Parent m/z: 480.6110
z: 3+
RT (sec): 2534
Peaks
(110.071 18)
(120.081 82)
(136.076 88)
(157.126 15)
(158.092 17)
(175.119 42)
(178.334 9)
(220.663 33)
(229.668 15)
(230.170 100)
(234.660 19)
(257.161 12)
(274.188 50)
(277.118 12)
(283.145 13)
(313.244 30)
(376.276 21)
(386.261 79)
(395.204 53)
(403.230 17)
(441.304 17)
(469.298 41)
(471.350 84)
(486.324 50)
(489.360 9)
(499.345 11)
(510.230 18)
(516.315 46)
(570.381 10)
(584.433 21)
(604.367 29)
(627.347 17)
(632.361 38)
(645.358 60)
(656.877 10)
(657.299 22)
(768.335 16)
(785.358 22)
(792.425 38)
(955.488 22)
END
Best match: LK[TMT6plex]LAQFDYGR
Est. probability: 99%
Modifications: a TMT 6/10/11-plex tag on K2; Elemental formula: C64[13C]4H107N16[15N]O17; Intensity explained: 43%; Bond coverage: 7 of 9; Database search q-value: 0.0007; Neutral mass: 1438.811 Da; Residues the ladder does not order: L1-K2, Y8-G9
Annotation:
mz,ion
175.119,y1
395.204,y3
510.230,y4
657.299,y5
785.358,y6
471.350,b2
584.433,b3
158.092,y1-NH3
768.335,y6-NH3
120.081,F immonium
136.076,Y immonium
230.170,tag ion

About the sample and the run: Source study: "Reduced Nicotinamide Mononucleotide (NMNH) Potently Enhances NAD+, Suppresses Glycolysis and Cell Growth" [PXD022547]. Sample species: Homo sapiens. Digestion of the proteins employed trypsin. Fragmentation by HCD; spectra measured on Orbitrap Fusion Lumos.